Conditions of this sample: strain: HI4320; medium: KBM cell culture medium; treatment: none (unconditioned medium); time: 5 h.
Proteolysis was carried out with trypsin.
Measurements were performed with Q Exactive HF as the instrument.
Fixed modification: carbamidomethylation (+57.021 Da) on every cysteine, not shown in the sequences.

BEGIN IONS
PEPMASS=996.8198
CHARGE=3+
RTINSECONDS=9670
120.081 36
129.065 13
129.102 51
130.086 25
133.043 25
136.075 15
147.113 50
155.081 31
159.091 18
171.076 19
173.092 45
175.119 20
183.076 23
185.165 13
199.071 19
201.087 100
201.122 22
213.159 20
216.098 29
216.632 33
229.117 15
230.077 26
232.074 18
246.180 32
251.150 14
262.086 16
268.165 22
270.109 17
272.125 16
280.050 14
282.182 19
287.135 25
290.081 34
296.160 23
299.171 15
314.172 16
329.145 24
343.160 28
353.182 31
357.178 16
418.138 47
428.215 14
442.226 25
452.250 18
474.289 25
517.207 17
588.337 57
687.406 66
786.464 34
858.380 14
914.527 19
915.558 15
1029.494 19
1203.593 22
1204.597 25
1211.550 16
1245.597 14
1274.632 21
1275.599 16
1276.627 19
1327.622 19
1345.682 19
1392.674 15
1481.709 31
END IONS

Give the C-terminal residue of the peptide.
Lysine (K)

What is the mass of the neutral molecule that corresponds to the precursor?
Neutral mass: 2987.438 Da; formula: (m/z − 1.00728) × 3.

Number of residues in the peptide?
A total of 27 residues.

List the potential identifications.
EALGVDFMHLDVTSQAACEQVVNDIVK
ID confidence: near certain
Not ruled out: n/a

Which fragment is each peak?
147.113 (y1 +K); 246.180 (y2 +V); 474.289 (y4 +DI); 588.337 (y5 +N); 687.406 (y6 +V); 786.464 (y7 +V); 914.527 (y8 +Q); 1203.593 (y10 +CE); 1274.632 (y11 +A); 1345.682 (y12 +A); 201.087 (b2 +EA); 314.172 (b3 +L); 1327.622 (b12); 129.102 (y1-H2O); 130.086 (y1-NH3); 183.076 (b2-H2O); 296.160 (b3-H2O); 353.182 (b4-H2O); 452.250 (b5-H2O); 173.092 (a2); 185.165 (internal-IV-CO); 201.122 (internal-VT); 213.159 (internal-IV); 216.098 (internal-SQ); 229.117 (internal-LD); 230.077 (internal-ND); 232.074 (internal-AC); 251.150 (internal-HL); 262.086 (internal-CE-CO); 272.125 (internal-GVD); 287.135 (internal-SQA); 290.081 (internal-CE); 329.145 (internal-VND); 343.160 (internal-NDI); 357.178 (internal-EQV); 418.138 (internal-CEQ); 428.215 (internal-VVND); 442.226 (internal-VNDI); 517.207 (internal-CEQV); 120.081 (immonium F); 133.043 (immonium C(cam)); 1204.597 (y10 13C)